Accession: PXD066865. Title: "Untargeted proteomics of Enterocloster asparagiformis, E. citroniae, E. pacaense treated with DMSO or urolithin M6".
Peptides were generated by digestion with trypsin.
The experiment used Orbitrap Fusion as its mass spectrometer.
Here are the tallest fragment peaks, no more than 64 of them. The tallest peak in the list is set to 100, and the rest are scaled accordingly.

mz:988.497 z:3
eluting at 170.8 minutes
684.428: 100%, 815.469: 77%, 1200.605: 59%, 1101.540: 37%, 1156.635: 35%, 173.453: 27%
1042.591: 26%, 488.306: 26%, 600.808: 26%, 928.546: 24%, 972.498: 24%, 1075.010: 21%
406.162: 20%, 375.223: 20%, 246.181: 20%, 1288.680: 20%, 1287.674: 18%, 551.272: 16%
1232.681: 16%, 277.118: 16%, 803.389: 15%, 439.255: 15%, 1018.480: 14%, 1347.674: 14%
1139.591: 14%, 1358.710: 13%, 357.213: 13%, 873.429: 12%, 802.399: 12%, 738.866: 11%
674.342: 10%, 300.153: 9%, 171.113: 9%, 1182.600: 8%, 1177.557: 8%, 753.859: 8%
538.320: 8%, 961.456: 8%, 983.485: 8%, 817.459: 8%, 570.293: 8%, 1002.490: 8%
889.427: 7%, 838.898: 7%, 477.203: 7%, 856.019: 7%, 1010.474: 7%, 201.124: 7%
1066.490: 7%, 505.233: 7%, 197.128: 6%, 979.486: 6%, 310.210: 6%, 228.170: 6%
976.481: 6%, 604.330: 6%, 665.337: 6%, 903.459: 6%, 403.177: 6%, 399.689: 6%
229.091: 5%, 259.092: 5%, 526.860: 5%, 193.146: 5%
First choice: VAETTGKDAVEVFEEAMNNIMPVLEVK
Match probability: 0.99
Other possibilities: n/a
Mods: none
Formula: C129H211N31O44S2
Calculated mass: 2962.4668 Da
Share of listed intensity explained: 81%
Backbone bonds with an ion: 19 of 26
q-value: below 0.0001
Protein: Small ribosomal subunit protein uS7 (rpsG, C0D874)
Location: 60-86
Protein's organism: [Clostridium] asparagiforme
Observed mass: 2962.469 Da
Stretches of unproven order: V1-A2, T4-D8, P22-V23, V26-K27
Labelled peaks:
246.181 y2
375.223 y3
488.306 y4
684.428 y6
815.469 y7
928.546 y8
1042.591 y9
1156.635 y10
1287.674 y11
1358.710 y12
171.113 b2
300.153 b3
802.399 b8
873.429 b9
972.498 b10
1101.540 b11
551.272 b11(2+)
1200.605 b12
600.808 b12(2+)
1347.674 b13
674.342 b13(2+)
738.866 b14(2+)
803.389 b15(2+)
838.898 b16(2+)
961.456 b18(2+)
1018.480 b19(2+)
1075.010 b20(2+)
228.170 y2-18
357.213 y3-18
1182.600 b12-18
665.337 b13-18(2+)
1066.490 b20-17(2+)
197.128 internal-PV
229.091 internal-NN
259.092 internal-EE
277.118 internal-FE
310.210 internal-PVL
406.162 internal-FEE
439.255 internal-PVLE
538.320 internal-PVLEV
1288.680 y11 isotope